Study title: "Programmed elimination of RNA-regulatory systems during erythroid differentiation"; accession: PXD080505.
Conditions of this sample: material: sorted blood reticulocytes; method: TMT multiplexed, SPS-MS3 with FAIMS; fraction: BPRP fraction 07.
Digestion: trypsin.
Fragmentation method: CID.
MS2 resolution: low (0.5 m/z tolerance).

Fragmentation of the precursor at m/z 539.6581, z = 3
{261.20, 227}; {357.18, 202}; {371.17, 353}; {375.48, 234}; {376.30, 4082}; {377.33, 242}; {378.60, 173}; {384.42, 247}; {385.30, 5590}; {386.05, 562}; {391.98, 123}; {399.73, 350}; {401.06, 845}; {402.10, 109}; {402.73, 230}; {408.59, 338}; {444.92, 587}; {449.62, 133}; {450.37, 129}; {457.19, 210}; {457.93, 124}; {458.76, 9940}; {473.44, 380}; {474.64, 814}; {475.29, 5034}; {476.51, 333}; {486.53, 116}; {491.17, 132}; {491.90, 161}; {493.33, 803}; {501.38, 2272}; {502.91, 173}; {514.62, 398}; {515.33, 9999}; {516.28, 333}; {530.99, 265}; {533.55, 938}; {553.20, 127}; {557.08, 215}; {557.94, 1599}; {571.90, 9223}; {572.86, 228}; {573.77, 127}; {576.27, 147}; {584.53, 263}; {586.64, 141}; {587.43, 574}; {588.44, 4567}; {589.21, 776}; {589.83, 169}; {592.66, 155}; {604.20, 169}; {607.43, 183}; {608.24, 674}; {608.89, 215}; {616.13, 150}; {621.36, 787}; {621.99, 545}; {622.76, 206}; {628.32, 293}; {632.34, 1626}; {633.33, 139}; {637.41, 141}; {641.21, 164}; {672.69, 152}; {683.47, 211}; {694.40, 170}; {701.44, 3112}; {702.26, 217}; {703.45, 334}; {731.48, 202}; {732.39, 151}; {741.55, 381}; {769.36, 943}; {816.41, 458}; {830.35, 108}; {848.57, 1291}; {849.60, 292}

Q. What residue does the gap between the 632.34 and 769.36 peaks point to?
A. The spacing of 137.02 matches histidine (H), whose residue mass is 137.06.

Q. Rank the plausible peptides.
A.
1. (+229.16)-GDMVHFLLVK(+229.16) (99%)

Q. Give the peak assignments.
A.
* 515.33 = b7 2+
* 458.76 = b6 2+
* 571.90 = b8 2+
* 385.30 = b5 2+
* 475.29 = y2
* 588.44 = y3
* 376.30 = y1
* 701.44 = y4
* 632.34 = b4
* 848.57 = y5
* 769.36 = b5
* 493.33 = y6 2+
* 621.36 = b9 2+
* 849.60 = y5 iso1
* 377.33 = y1 iso1
* 702.26 = y4 iso1
* 683.47 = y4-H2O
* 633.33 = b4 iso1